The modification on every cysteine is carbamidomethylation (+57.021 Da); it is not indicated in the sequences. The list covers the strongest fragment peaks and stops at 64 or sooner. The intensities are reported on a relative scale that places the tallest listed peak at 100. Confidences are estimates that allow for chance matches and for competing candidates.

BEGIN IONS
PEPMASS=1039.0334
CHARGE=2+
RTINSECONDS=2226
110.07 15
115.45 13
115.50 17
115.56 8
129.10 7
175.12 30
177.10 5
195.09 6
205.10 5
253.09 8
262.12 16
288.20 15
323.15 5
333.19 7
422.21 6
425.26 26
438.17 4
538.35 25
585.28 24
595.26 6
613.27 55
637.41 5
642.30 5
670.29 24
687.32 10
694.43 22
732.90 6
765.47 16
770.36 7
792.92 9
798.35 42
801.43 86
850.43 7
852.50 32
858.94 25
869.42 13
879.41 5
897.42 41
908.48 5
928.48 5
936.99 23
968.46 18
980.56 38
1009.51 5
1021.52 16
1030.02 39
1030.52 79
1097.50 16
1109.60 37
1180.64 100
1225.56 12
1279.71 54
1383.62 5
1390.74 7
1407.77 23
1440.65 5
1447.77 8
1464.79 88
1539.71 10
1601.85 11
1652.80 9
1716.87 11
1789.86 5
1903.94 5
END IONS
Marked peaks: 175.12 -> y_1, 288.20 -> y_2, 425.26 -> y_3, 538.35 -> y_4, 637.41 -> y_5, 694.43 -> y_6, 765.47 -> y_7, 852.50 -> y_8, 980.56 -> y_9, 1109.60 -> y_10, 1180.64 -> y_11, 1279.71 -> y_12, 1407.77 -> y_13, 1464.79 -> y_14, 732.90 -> y_14^2, 1601.85 -> y_15, 801.43 -> y_15^2, 1716.87 -> y_16, 858.94 -> y_16^2, 908.48 -> y_17^2, 936.99 -> y_18^2, 205.10 -> b_2, 262.12 -> b_3, 613.27 -> b_6, 670.29 -> b_7, 798.35 -> b_8, 897.42 -> b_9, 968.46 -> b_10, 1097.50 -> b_11, 1225.56 -> b_12, 1383.62 -> b_14, 1440.65 -> b_15, 1539.71 -> b_16, 770.36 -> b_16^2, 1652.80 -> b_17, 1789.86 -> b_18, 1390.74 -> y_13-17, 1447.77 -> y_14-17, 792.92 -> y_15-17^2, 850.43 -> y_16-17^2, 928.48 -> y_18-17^2, 595.26 -> b_6-18, 879.41 -> b_9-18, 177.10 -> a_2, 585.28 -> a_6, 642.30 -> a_7, 869.42 -> a_9, 1030.02 -> parent-18^2, 1030.52 -> parent-17^2, 195.09 -> internal HG, 253.09 -> internal DH, 323.15 -> internal HGQ, 422.21 -> internal HGQV, 438.17 -> internal DHGQ, 110.07 -> immonium H
Best candidate: GFGVDHGQVAEQSAGVLHLR
Estimated probability: 0.99
PTMs: none
Calculated mass: 2076.0501 Da
Share of listed intensity explained: 93%
Cleavages seen: 18 of 19
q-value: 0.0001
Measured neutral mass: 2076.052 Da
Order taken from the database: G1-F2

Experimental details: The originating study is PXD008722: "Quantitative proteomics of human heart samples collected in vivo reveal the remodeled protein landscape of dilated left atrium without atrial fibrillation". The biological material was derived from Homo sapiens. Conditions of this sample: material: right atrium biopsy; clinical group: mitral valve regurgitation; fraction: 8. Cleaved with trypsin. For these measurements the instrument was Q Exactive and fragmentation was done by HCD.